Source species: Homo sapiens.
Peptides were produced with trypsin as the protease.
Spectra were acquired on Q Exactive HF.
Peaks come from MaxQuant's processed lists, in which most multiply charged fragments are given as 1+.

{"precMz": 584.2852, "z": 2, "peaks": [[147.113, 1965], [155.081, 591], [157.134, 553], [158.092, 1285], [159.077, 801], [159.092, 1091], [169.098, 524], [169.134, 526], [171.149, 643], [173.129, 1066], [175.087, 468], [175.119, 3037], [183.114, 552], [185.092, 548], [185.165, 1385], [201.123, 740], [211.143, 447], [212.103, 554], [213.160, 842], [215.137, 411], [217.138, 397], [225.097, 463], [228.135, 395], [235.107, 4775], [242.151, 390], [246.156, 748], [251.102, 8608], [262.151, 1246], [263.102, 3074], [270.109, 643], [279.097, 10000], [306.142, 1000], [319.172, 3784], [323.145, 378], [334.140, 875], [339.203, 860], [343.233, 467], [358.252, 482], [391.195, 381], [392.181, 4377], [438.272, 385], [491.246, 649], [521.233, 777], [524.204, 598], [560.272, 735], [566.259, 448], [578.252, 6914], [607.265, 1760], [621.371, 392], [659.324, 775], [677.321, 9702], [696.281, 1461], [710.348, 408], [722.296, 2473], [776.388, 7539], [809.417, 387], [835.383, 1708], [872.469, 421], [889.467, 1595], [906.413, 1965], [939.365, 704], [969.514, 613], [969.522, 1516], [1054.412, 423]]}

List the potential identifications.
DYIVVGSDSGR (near certain, 99%)

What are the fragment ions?
y1-17 158.092, y1 175.119, int IV-28 185.165, int IV 213.160, a2 251.102, b2 279.097, y3 319.172, b3 392.181, b4 491.246, y5 521.233, y6 578.252, y7 677.321, y8 776.388, y9 889.467